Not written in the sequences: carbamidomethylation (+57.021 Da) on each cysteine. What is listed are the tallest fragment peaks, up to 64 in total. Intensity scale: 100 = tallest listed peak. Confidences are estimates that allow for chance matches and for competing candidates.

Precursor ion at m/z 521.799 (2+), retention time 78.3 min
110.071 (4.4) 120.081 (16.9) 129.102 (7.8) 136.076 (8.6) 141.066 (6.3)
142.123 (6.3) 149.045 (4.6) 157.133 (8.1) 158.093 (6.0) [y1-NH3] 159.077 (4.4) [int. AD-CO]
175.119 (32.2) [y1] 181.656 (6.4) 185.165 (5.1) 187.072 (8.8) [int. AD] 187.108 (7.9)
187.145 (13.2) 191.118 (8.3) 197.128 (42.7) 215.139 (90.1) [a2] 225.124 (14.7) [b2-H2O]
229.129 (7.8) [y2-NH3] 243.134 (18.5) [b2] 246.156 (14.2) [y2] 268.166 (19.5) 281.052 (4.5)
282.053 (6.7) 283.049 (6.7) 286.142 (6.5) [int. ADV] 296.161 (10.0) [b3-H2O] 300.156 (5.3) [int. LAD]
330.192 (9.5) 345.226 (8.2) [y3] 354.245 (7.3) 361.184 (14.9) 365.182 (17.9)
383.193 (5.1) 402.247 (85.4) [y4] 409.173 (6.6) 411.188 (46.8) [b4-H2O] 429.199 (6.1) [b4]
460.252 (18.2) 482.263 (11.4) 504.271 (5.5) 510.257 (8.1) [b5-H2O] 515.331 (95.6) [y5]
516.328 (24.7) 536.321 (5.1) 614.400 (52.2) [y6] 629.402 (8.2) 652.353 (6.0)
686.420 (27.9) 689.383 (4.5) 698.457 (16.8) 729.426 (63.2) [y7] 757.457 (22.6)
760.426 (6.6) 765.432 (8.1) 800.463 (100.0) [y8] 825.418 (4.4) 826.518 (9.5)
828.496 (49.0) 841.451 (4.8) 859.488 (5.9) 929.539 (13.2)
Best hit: ELADVLGVAR
Certainty: 0.99
Theoretical neutral mass: 1041.5819 Da | Explained intensity: 58% | Backbone bonds with an ion: 8 of 9 | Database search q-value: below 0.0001 | Protein: Uncharacterized protein Rv2226 (Rv2226, P9WLH9) | Location: 296-305 | Species: Mycobacterium tuberculosis | Neutral mass: 1041.583 Da
Probable second peptide in the scan: LTAAGLVLER, 2+, precursor 521.82. Ions: y5 629.40, y6 686.42, y7 757.46, y8 828.50, y9 929.54

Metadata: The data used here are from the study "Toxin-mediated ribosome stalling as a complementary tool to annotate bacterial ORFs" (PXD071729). Sampled organism(s): Mycobacterium tuberculosis H37Rv. The digesting enzyme was trypsin. MS instrument: Orbitrap Eclipse.